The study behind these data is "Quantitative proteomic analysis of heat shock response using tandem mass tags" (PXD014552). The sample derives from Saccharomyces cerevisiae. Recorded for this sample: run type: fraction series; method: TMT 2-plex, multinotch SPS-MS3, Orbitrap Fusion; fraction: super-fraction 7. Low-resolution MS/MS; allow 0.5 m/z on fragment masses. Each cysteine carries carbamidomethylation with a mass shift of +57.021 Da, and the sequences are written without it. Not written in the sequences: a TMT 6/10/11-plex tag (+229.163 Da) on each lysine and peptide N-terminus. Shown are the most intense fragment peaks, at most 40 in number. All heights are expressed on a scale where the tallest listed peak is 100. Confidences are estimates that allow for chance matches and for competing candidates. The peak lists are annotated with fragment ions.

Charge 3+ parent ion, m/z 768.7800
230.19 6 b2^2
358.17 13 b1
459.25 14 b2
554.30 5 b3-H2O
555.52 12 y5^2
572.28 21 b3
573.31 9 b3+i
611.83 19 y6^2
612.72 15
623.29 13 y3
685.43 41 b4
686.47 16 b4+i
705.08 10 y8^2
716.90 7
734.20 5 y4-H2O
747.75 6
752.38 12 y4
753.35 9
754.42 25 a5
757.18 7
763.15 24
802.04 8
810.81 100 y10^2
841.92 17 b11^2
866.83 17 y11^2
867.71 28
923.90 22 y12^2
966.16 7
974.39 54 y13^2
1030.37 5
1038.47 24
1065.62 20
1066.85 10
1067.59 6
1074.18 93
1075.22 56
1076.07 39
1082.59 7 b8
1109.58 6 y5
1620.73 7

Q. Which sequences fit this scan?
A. QTILPNGEIKECSK (prob. 99%)

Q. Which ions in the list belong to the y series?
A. y3, y4, y5, y6, y8, y10, y11, y12 and y13.

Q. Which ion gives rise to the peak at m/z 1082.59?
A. At m/z 1082.59 the ion is b8, which denotes the first 8 residues (QTILPNGE), charge 1+.

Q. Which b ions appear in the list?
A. b1, b2, b3, b4, b8 and b11.

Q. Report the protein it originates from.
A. Pre-rRNA-processing protein SRD1 (SRD1, P09007), residues 157 to 170.